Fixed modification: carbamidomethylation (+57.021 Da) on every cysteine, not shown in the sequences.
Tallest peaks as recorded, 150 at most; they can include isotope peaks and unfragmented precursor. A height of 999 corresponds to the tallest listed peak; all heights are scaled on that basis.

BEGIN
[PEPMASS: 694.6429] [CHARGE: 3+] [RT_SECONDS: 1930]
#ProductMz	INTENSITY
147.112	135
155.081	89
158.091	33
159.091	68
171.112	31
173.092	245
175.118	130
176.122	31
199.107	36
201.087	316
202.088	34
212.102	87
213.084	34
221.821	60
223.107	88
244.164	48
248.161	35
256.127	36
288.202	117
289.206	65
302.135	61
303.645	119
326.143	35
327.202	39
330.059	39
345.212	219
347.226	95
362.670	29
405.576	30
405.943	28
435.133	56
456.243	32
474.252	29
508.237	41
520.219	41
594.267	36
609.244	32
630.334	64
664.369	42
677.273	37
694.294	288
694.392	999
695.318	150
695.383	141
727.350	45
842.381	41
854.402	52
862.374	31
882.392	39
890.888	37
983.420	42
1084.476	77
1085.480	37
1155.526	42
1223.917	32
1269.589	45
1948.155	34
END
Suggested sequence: AETPNNWNATEDQHEPTK [confident, 99%]
PTMs: none
Formula: C87H128N26O34
Monoisotopic mass: 2080.9086 Da
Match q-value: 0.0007
Precursor neutral mass: 2080.907 Da
Order taken from the database: A1-E2, N5-W7, T10-E11, D12-H14
Interpreted peaks: 147.112 y1; 248.161 y2; 345.212 y3; 474.252 y4; 854.402 y7; 1084.476 y9; 1155.526 y10; 1269.589 y11; 842.381 y14(2+); 890.888 y15(2+); 594.267 y15(3+); 201.087 b2; 302.135 b3; 327.202 y3-18; 456.243 y4-18; 882.392 y15-17(2+); 173.092 a2; 171.112 int(TP-28); 199.107 int(TP); 212.102 int(PN); 326.143 int(PNN); 159.091 imm(W); 202.088 b2 13C; 1085.480 y9 13C

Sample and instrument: The study's record names Caenorhabditis elegans and Homo sapiens. Worm lysates were used for GFP-Trap or UV-crosslinked biotinylated-probe mRNA pull-down. Bound proteins were digested on-bead with the iST kit (trypsin) and measured label-free on a Q Exactive HF. Cleavage enzyme: trypsin. Spectra from Q Exactive HF, fragmentation method HCD.